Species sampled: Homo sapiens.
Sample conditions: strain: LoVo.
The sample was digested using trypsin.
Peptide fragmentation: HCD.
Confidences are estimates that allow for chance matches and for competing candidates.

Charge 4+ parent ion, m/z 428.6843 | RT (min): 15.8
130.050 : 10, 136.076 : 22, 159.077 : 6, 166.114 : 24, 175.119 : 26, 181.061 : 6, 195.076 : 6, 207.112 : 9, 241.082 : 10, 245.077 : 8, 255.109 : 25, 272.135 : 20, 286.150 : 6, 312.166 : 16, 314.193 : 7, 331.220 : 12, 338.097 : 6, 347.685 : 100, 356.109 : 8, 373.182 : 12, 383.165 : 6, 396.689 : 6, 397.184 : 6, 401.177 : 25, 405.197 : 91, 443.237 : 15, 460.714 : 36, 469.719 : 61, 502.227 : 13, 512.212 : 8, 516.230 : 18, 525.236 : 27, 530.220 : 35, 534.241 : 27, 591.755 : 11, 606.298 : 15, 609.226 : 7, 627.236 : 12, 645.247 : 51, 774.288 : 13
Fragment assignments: {"y1": 175.12, "y2": 331.22, "y2²⁺": 166.11, "y4²⁺": 312.17, "y5²⁺": 347.69, "y6²⁺": 405.20, "y7²⁺": 469.72, "y8²⁺": 534.24, "y9²⁺": 591.76, "b2": 272.14, "b3": 401.18, "b4": 530.22, "b5": 645.25, "b6": 774.29, "y2-NH3": 314.19, "y3-NH3": 443.24, "y4-NH3": 606.30, "y6-NH3²⁺": 396.69, "y7-H2O²⁺": 460.71, "y8-H2O²⁺": 525.24, "b2-NH3": 255.11, "b3-H2O": 383.17, "b4-H2O": 512.21, "b5-H2O": 627.24, "a3": 373.18, "a4": 502.23, "internal ED": 245.08, "internal RE": 286.15, "imm. Y": 136.08}
Peptide call: DREEDEEDAYERR - confident, 99%
Modified residues: none
Chemical formula: C67H102N22O31
Theoretical neutral mass: 1710.7081 Da
Error: -0.0 ppm
Bond coverage: 10 of 12
Source protein: RNA-binding protein 25 (RBM25, P49756)
Residues whose order the peaks leave open: D1-R2, Y10-E11